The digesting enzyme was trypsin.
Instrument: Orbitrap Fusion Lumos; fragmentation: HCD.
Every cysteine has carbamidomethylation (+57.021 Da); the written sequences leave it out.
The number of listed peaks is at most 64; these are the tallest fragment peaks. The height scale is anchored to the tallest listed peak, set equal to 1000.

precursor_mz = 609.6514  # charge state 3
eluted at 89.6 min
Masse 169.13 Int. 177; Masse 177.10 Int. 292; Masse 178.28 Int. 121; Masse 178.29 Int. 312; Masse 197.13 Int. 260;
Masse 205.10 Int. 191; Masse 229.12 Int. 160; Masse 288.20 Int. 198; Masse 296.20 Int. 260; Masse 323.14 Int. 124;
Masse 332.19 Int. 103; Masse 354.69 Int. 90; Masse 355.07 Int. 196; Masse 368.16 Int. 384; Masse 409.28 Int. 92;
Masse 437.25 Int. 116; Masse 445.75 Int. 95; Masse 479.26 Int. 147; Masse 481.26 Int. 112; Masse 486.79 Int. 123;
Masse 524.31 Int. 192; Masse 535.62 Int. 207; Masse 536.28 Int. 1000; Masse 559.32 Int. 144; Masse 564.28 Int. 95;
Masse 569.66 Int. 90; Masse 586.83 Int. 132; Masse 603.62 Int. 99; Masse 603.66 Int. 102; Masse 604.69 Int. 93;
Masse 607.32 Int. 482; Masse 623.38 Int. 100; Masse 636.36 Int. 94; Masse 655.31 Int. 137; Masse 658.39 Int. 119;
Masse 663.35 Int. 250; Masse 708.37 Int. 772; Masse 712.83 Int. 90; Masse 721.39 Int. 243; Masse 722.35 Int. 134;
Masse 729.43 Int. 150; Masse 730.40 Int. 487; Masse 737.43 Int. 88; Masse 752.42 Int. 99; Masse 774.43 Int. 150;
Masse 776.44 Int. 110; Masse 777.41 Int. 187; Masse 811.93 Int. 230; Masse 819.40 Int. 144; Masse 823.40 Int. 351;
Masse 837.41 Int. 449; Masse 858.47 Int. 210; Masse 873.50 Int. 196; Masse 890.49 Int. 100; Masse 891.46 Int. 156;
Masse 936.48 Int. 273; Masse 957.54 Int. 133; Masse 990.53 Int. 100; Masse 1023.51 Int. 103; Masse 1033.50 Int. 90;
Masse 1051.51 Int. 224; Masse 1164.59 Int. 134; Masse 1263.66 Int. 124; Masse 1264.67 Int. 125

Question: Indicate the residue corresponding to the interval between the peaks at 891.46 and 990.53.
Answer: The two peaks differ by 99.07; this matches valine (V), residue mass 99.07.

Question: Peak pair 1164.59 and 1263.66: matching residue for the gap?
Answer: A difference of 99.07 is observed; it matches valine (V), residue mass 99.07.

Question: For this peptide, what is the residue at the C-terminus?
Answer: Lysine (K)

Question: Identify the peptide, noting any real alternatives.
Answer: GFYPVVIDVETAGFNAK
ID confidence: high

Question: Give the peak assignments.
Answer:
y5	536.28
y7	708.37
y14 2+	730.40
y6	607.32
y8	837.41
b3	368.16
a2	177.10
y9	936.48
int(PV)	197.13
int(PVV)	296.20
b6	663.35
y14-H2O 2+	721.39
y15 2+	811.93
y10	1051.51
int(PVVID)	524.31
b2	205.10
int(PV-CO)	169.13
int(ID)	229.12
b8	891.46
y4	479.26
y8-H2O	819.40
y11	1164.59
y12 13C	1264.67
y12	1263.66
b7	776.44
y3	332.19
int(PVVIDV)	623.38
b9	990.53
b5	564.28
int(PVVI)	409.28
y7 2+	354.69
y10-H2O	1033.50
Another precursor seems to contribute: HALPMINILTFDGDIR, charge 3, m/z 609.33; its peaks: y2 288.20, y6 722.35, b7 777.41, y7 823.40, b8 890.49